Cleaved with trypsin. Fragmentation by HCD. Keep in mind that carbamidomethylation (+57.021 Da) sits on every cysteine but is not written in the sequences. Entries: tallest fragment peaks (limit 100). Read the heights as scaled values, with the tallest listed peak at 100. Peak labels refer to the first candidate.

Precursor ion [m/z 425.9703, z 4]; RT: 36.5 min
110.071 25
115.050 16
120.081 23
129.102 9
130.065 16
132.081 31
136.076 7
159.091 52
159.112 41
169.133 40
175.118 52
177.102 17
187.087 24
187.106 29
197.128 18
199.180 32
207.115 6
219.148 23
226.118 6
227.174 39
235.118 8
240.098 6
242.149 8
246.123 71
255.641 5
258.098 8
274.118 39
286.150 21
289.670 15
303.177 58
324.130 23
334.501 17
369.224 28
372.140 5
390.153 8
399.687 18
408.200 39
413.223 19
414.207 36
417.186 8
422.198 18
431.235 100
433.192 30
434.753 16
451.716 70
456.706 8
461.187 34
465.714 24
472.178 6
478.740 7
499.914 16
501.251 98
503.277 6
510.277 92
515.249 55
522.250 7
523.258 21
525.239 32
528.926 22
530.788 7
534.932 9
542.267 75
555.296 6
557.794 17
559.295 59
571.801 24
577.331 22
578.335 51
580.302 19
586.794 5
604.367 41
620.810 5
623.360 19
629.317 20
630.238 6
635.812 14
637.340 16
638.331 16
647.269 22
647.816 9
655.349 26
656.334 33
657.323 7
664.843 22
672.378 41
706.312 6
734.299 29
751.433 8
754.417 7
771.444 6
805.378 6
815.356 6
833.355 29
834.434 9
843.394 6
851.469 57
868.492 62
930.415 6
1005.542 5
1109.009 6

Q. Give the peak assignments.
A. 431.235 y3, 542.267 y4-NH3, 246.123 int SW-CO, 868.492 y7, 559.295 y4, 303.177 y2, 851.469 y7-NH3, 515.249 b9 2+, 175.118 y1, 159.091 imm W, 159.112 a2, 672.378 y5, 169.133 int PV-CO, 274.118 int SW, 414.207 y3-NH3, 461.187 int ADHH, 656.334 y11-NH3 2+, 187.106 b2, 833.355 b7, 655.349 y5-NH3, 110.071 imm H, 465.714 b8 2+, 324.130 int ADH, 664.843 y11 2+, 286.150 y2-NH3, 629.317 y10 2+, 413.223 y3-H2O, 197.128 int PV, 434.753 y7 2+, 635.812 b11 2+, 390.153 int DHH, 417.186 b7 2+, 235.118 int HP, 456.706 b8-H2O 2+, 242.149 int LQ, 754.417 y6-NH3, 815.356 b7-H2O, 771.444 y6, 930.415 b8, 503.277 y8 2+, 1005.542 y8, 620.810 y10-NH3 2+

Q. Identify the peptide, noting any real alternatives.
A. VSWADHHPVLQQQR
Match probability: 0.99

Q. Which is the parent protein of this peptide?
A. Polyunsaturated fatty acid lipoxygenase ALOX15B (ALOX15B, O15296), residues 125 to 138.

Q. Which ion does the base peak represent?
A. m/z 431.235 is identified as y3, representing the last 3 residues (QQR), charge 1+.

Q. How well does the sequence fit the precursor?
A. Calc. m/z 425.9708, error -1.3 ppm.